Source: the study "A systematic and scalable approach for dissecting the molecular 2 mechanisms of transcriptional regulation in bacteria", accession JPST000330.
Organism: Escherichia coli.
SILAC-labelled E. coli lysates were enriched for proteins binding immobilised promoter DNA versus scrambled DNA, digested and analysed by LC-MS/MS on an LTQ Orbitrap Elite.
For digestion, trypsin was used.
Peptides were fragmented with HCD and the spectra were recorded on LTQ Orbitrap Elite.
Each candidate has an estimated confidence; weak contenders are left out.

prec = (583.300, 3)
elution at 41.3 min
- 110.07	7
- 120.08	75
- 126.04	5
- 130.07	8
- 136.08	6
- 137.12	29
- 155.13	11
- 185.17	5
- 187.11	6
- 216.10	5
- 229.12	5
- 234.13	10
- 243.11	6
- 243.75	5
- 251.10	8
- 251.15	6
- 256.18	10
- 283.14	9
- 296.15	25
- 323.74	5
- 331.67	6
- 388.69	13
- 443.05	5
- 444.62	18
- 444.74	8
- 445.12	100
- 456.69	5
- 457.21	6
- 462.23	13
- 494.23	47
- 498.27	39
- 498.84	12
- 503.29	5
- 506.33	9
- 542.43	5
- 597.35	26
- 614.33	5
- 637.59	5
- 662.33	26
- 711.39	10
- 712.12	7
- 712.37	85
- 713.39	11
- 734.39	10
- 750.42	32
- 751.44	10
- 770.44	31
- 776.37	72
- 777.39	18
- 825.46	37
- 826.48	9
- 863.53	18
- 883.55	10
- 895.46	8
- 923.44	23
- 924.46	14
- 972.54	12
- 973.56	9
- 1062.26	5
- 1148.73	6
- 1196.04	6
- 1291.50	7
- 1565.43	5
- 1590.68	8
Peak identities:
  155.13 y1
  256.18 y2
  498.27 y6
  597.35 y7
  712.37 y8
  825.46 y9
  972.54 y10
  251.15 b2
  494.23 b5
  296.15 b6(2+)
  662.33 b7
  331.67 b7(2+)
  776.37 b8
  388.69 b8(2+)
  923.44 b9
  462.23 b9(2+)
  137.12 y1-H2O
  229.12 int. LD
  243.11 int. GGGA
  283.14 int. PAN
  110.07 immonium H
  120.08 immonium F
Plausible peptides:
1. LHGGEPANFLDVGGGATK(+8) | 99%
PTMs: a heavy SILAC label on K18
Formula: C70[13C]6H118N20[15N]2O25
Calculated mass: 1746.8780 Da
Bonds covered: 11 of 17
Residues whose order the peaks leave open: L1-H2, G3-E5, G13-A16